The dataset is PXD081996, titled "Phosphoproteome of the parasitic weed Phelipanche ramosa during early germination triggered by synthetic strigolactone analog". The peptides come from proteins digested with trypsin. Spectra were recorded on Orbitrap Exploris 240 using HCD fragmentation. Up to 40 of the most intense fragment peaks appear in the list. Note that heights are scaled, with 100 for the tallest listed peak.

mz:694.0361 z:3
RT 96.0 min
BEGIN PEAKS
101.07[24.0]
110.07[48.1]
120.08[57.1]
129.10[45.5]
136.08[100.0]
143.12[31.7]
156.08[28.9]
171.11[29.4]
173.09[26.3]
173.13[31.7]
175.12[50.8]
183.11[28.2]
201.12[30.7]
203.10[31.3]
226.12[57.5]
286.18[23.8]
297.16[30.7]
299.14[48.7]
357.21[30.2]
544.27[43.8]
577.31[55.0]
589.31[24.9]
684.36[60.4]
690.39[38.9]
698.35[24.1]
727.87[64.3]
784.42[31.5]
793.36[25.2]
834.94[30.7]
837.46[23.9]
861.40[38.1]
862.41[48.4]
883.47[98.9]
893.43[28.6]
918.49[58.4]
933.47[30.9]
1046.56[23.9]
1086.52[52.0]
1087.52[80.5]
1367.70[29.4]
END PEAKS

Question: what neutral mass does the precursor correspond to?
Result 2079.086 Da; calc: (m/z − 1.00728) × 3.

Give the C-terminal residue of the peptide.
Arginine (R)

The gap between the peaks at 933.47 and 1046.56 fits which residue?
The gap amounts to 113.09; the matching residue is leucine or isoleucine (L/I) at residue mass 113.08.

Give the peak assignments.
y1+: 175.12
y5+: 577.31
y6+: 690.39
y8+: 933.47
y9+: 1046.56
y12+: 1367.70
y12++: 684.36
y13++: 727.87
y14++: 784.42
y15++: 834.94
y16++: 883.47
y16+++: 589.31
b2+: 201.12
b2-H2O+: 183.11
b3-H2O+: 297.16
a2+: 173.13
imm Q: 101.07
imm H: 110.07
imm F: 120.08

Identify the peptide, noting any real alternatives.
{"VTNPTLSPSHLQDLPGFTR": 0.99}